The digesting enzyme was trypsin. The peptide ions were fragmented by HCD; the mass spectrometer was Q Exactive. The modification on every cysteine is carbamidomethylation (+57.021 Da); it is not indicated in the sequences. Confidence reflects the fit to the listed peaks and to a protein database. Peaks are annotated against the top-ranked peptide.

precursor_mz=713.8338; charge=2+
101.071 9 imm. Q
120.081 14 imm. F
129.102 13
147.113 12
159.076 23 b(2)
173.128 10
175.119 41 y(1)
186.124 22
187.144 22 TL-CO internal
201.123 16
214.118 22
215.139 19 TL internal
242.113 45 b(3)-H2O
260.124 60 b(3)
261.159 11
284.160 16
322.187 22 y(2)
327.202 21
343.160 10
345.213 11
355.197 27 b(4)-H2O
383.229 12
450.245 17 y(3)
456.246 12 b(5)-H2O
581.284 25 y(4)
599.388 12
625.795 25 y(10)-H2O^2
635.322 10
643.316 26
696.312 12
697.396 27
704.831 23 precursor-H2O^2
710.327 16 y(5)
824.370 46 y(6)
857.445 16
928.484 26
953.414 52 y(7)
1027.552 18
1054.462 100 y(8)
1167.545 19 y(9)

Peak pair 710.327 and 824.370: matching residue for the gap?
The gap amounts to 114.043; the matching residue is asparagine (N) at residue mass 114.043.

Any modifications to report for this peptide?
No, there is none to report.

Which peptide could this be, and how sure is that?
TGTLTENEMQFR 0.99

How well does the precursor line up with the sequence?
The computed m/z is 713.8352; the error is therefore -1.9 ppm.

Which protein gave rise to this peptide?
Phospholipid-transporting ATPase IF (ATP11B, Q9Y2G3), residues 409 to 420.